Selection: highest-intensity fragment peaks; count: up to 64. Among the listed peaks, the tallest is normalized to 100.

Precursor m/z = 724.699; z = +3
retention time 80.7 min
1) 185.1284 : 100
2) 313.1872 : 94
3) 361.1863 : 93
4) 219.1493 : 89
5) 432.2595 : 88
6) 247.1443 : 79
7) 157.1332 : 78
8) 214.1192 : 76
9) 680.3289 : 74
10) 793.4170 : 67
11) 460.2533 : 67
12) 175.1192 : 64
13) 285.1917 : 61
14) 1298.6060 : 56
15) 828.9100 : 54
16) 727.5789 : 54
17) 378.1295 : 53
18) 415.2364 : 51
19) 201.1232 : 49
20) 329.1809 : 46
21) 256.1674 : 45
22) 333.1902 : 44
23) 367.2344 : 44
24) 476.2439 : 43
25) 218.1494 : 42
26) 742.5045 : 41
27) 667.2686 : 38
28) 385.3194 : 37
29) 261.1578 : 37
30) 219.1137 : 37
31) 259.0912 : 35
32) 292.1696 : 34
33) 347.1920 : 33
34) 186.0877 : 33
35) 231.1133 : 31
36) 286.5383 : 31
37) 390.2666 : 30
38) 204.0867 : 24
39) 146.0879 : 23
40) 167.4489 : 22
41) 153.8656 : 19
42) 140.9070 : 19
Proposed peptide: LAAFDDIKGYVADLGFEEAK
ID confidence: 0.90
Molecular formula: C100H150N22O32; Monoisotopic mass: 2171.0787 Da; Matched intensity: 32%; Protein: N-alpha-acetyltransferase 25, NatB auxiliary subunit (MMYC01_204188, A0A175W773); Protein's organism: Madurella mycetomatis; Order taken from the database: L1-A2, F4-K8, G9-D13, G15-F16, A19-K20
Fragment matches: 157.1332 (a2+) | 185.1284 (b2+) | 201.1232 (y2-NH3+) | 218.1494 (y2+) | 256.1674 (b3+) | 329.1809 (y3-H2O+) | 347.1920 (y3+) | 378.1295 (FDD internal) | 476.2439 (y4+) | 680.3289 (y6+) | 793.4170 (y7+) | 1298.6060 (y12+)

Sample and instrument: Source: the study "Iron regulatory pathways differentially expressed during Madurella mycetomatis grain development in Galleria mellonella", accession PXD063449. The sample derives from Madurella mycetomatis. Sample conditions: strain: MM55; material: mycelia; treatment: iron limitation; time: 7 days; medium: iron-deplete yeast nitrogen base with glucose and glutamine, pH 6.5; extract: SDS lysate, FASP tryptic digest. Enzyme used for proteolysis: trypsin. Fragmentation by HCD; spectra measured on Q Exactive.